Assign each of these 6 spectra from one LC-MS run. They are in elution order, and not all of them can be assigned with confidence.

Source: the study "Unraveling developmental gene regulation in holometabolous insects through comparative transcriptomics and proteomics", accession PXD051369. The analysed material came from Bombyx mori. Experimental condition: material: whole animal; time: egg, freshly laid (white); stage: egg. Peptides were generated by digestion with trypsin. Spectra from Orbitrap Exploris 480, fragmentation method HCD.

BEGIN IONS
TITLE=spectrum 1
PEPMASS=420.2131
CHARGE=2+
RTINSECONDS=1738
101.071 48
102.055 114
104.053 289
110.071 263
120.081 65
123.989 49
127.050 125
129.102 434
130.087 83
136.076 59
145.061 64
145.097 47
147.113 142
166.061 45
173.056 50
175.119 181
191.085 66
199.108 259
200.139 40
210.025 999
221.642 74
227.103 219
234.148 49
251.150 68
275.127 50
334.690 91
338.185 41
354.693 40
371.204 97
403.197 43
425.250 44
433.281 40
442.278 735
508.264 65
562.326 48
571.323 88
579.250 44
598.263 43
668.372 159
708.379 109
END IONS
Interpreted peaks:
* 147.113 = y1
* 371.204 = y3
* 508.264 = y4
* 708.379 = y6
* 354.693 = y6(2+)
* 129.102 = y1-H2O
* 130.087 = y1-NH3
* 191.085 = a2
* 338.185 = internal SLH
* 104.053 = imm M
* 110.071 = imm H
Potential peptides:
  MSLHHSK (probable)
Precursor error: -0.4 ppm; Cleavage: one end was not made by the enzyme

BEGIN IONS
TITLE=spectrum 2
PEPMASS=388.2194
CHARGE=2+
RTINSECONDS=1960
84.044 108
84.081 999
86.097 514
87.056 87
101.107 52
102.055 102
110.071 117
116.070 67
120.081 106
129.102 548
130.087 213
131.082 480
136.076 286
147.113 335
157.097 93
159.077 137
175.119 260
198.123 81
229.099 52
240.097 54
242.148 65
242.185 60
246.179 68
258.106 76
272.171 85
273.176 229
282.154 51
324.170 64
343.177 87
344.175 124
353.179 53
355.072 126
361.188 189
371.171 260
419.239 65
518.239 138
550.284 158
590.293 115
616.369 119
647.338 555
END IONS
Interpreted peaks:
* 147.113 = y1
* 246.179 = y2
* 616.369 = y5
* 159.077 = b2
* 129.102 = y1-H2O
* 130.087 = y1-NH3
* 131.082 = a2
* 84.044 = imm E-H2O
* 84.081 = imm K-NH3
* 86.097 = imm L/I
* 101.107 = imm K
* 102.055 = imm E
Potential peptides:
  SAEQLVK isolated at M+1 (outside chance)
  SASGAVGVK (outside chance)
More than one peptide fits the precursor and some of the fragments.

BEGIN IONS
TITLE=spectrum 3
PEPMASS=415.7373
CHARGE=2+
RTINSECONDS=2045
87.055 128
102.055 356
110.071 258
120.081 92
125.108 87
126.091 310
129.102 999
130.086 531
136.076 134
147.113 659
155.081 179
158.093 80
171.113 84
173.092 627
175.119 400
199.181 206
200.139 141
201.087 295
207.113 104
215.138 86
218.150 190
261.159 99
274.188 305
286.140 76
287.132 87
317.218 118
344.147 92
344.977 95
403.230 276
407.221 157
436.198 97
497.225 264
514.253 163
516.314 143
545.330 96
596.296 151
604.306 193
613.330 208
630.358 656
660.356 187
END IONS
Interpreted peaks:
* 147.113 = y1
* 218.150 = y2
* 317.218 = y3
* 545.330 = y5
* 660.356 = y6
* 171.113 = b1
* 286.140 = b2
* 514.253 = b4
* 129.102 = y1-H2O
* 130.086 = y1-NH3
* 200.139 = y2-H2O
* 497.225 = b4-NH3
* 596.296 = b5-NH3
* 407.221 = parent-NH3(2+)
* 344.147 = internal DID
Potential peptides:
  (+42.01)-KDIDVAK (probable)
Precursor error: +6.6 ppm

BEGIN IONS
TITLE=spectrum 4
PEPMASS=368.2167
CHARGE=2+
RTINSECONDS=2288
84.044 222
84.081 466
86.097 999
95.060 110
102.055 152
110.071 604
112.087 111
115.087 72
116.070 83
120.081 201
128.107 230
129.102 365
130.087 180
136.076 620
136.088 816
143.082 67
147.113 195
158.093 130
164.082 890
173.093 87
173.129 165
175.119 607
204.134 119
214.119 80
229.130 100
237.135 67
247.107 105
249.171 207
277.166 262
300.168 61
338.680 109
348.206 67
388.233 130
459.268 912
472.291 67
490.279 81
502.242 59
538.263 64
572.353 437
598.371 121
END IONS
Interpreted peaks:
* 175.119 = y1
* 388.233 = y4
* 459.268 = y5
* 572.353 = y6
* 164.082 = b1
* 277.166 = b2
* 348.206 = b3
* 490.279 = b5
* 158.093 = y1-NH3
* 229.130 = y2-NH3
* 300.168 = y3-NH3
* 136.088 = a1
* 249.171 = a2
* 115.087 = internal AA-CO
* 143.082 = internal AA
* 214.119 = internal AAA
* 86.097 = imm L/I
* 110.071 = imm H
* 112.087 = imm R-NH3
Potential peptides:
  (+26.02)-HLAAAAR (probable)
Precursor error: +0.1 ppm

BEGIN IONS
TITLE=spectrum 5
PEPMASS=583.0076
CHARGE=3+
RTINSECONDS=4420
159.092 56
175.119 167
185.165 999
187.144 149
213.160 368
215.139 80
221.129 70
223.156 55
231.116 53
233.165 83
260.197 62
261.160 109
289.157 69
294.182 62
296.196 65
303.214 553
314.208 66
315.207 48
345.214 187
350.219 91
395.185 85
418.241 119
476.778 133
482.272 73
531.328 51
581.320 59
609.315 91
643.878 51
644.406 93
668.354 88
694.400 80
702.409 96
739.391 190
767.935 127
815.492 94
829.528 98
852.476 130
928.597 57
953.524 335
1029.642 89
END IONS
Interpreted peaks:
* 175.119 = y1
* 303.214 = y2
* 829.528 = y6
* 928.597 = y7
* 1029.642 = y8
* 643.878 = y10(2+)
* 694.400 = y11(2+)
* 767.935 = y12(2+)
* 213.160 = b2
* 185.165 = a2
* 233.165 = internal IF-CO
* 261.160 = internal IF
Potential peptides:
  VIFTEQTVK(+58.01)LINKR (uncertain)
  VIFTEQTVKLINK(+58.01)R (outside chance)
Too few site-determining ions to place the modification firmly.

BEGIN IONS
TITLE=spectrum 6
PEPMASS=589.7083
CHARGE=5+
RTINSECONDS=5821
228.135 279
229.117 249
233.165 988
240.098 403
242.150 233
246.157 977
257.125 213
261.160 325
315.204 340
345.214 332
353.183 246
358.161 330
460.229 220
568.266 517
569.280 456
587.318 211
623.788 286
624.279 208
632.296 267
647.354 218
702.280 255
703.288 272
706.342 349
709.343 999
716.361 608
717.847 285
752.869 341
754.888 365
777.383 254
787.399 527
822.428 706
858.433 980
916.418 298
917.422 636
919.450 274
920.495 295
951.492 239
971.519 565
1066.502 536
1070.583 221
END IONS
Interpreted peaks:
* 246.157 = y2
* 569.280 = y5
* 706.342 = y6
* 777.383 = y7
* 919.450 = y9
* 460.229 = y9(2+)
* 568.266 = y11(2+)
* 632.296 = y12(2+)
* 752.869 = y15(2+)
* 587.318 = b5
* 716.361 = b6
* 787.399 = b7
* 858.433 = b8
* 971.519 = b9
* 1070.583 = b10
* 623.788 = y12-NH3(2+)
* 228.135 = internal VQ
* 242.150 = internal QL
* 257.125 = internal QQ
Potential peptides:
  RLTESEAALVQQLAGLQSEAAAHAHDAR isolated at M+1 (secure)